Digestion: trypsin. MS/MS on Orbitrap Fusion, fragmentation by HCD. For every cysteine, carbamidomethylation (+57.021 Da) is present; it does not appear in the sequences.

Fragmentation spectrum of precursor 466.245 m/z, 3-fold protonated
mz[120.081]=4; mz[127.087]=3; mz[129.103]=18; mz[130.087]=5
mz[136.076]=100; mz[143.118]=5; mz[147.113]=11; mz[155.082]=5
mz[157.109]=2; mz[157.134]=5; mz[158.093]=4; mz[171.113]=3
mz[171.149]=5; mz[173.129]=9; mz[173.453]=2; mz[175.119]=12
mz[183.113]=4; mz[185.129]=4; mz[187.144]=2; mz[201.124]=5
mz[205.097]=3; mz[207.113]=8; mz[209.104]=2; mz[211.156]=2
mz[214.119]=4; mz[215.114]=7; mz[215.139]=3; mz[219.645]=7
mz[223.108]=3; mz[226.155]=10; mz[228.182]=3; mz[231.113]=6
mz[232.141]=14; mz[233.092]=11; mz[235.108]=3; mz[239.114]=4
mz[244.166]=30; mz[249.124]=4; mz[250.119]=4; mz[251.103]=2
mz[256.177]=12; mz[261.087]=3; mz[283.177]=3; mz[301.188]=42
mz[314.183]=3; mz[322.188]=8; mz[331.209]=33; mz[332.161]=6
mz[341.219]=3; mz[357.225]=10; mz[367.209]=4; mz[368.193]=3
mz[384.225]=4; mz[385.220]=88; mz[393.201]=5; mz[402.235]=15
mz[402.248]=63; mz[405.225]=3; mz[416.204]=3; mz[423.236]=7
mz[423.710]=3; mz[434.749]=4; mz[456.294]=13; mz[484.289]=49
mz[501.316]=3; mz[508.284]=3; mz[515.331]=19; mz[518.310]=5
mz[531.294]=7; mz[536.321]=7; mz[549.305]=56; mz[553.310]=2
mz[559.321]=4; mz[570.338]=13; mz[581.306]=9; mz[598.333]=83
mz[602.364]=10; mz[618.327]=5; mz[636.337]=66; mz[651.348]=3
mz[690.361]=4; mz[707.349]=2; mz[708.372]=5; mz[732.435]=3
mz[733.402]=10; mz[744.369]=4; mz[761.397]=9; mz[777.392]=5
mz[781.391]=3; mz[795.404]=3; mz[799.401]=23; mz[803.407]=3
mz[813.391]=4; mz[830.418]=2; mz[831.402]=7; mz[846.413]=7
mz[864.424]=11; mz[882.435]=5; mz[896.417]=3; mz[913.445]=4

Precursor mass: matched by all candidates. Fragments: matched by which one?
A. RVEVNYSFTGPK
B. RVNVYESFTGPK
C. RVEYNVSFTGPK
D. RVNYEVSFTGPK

A

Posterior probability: 99%
Marked peaks:
- 120.081: b2-NH3²⁺
- 127.087: internal GP-CO
- 129.103: y1-H2O
- 130.087: y1-NH3
- 136.076: imm Y
- 147.113: y1
- 155.082: internal GP
- 207.113: internal SF-CO
- 214.119: internal VN
- 223.108: internal YS-CO
- 226.155: y2-H2O
- 228.182: a2
- 231.113: internal FT-H2O
- 233.092: internal YS-H2O
- 235.108: internal SF
- 244.166: y2
- 249.124: internal FT
- 251.103: internal YS
- 256.177: b2
- 283.177: y3-H2O
- 301.188: y3
- 357.225: a3
- 367.209: b3-H2O
- 368.193: b3-NH3
- 384.225: y4-H2O
- 385.220: b3
- 402.235: y4
- 416.204: b7-NH3²⁺
- 456.294: a4
- 484.289: b4
- 531.294: y5-H2O
- 549.305: y5
- 570.338: a5
- 581.306: b5-NH3
- 598.333: b5
- 618.327: y6-H2O
- 636.337: y6
- 733.402: a6
- 744.369: b6-NH3
- 761.397: b6
- 781.391: y7-H2O
- 799.401: y7
- 830.418: b7-H2O
- 831.402: b7-NH3
- 896.417: y8-NH3
- 913.445: y8